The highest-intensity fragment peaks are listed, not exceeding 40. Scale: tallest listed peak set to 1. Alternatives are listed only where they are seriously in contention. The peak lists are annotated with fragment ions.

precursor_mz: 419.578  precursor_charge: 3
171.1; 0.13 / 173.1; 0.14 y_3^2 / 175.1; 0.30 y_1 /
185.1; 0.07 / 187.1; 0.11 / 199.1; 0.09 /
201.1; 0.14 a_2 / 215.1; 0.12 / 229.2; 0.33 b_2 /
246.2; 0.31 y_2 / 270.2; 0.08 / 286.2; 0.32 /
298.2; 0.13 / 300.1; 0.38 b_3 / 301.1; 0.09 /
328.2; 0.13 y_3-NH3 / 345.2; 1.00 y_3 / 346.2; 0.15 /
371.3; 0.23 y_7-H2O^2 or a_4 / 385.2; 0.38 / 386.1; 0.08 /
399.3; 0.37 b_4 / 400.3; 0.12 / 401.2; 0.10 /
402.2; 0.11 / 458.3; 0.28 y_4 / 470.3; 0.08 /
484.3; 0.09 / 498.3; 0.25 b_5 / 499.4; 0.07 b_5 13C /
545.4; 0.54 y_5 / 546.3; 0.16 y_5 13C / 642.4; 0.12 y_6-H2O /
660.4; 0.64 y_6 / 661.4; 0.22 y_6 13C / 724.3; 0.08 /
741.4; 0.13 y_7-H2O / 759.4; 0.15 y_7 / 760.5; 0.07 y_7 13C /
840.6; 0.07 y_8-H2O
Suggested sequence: IDAVVVDSIVAR, 99%
Modifications: none; Molecular formula: C55H97N15O18; Cleavages seen: 10 of 11

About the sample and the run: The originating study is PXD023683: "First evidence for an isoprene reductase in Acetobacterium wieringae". Sample details: organism: enrichment culture (Acetobacterium wieringae and Comamonas sp.); material: cells; medium: H2/bicarbonate minimal medium; treatment: no isoprene; time: 10 days. Enzyme used for proteolysis: trypsin. Instrument: Orbitrap Fusion Lumos (fragmentation by HCD). Fragments were measured at unit resolution, so match them within 0.5 m/z.